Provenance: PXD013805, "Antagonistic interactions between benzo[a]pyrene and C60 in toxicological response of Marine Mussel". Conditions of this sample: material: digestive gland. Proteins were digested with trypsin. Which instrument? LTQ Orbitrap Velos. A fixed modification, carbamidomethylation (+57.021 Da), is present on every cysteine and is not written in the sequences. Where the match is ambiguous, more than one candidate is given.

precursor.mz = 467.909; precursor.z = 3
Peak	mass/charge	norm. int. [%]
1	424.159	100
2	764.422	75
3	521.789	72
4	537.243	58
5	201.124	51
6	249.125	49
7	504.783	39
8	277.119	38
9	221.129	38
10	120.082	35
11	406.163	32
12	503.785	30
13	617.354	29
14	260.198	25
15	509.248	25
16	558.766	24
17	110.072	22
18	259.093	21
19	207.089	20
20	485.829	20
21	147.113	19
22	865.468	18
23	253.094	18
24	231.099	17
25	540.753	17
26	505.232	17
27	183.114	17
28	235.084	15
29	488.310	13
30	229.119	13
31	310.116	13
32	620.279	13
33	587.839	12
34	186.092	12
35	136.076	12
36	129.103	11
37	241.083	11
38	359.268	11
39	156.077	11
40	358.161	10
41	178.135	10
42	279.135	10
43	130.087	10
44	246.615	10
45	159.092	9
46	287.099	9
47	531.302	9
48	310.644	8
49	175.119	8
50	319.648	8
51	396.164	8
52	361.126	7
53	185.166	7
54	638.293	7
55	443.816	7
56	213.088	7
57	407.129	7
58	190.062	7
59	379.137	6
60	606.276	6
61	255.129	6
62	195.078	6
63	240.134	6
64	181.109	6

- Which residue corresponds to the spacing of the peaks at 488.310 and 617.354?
  Spacing 129.044 -> glutamate (E), residue mass 129.043.

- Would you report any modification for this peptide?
  Yes, it carries deamidation on N2.

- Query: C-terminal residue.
  The residue is lysine (K).

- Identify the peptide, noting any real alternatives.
  HN[Deamidated]GNITFEEVIK
Assignment confidence: 98%

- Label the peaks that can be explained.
  110.072 immonium H, 120.082 immonium F, 129.103 y1-H2O, 130.087 y1-NH3, 147.113 y1, 235.084 b2-H2O, 253.094 b2, 260.198 y2, 287.099 internal N[Deamidated]GN, 310.116 b3, 310.644 b6-H2O^2+, 319.648 b6^2+, 358.161 internal EEV, 359.268 y3, 396.164 a4, 406.163 internal FEE, 407.129 b4-NH3, 424.159 b4, 488.310 y4, 505.232 internal FEEV, 509.248 a5, 537.243 b5, 617.354 y5, 620.279 b6-H2O, 638.293 b6, 764.422 y6, 865.468 y7

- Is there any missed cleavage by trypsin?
  No site was missed.

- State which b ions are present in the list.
  b2, b3, b4, b5 and b6.

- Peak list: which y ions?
  y1, y2, y3, y4, y5, y6 and y7.

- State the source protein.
  Large ribosomal subunit protein uL11 (MGAL_10B088256, A0A8B6CEW5), residues 100 to 111.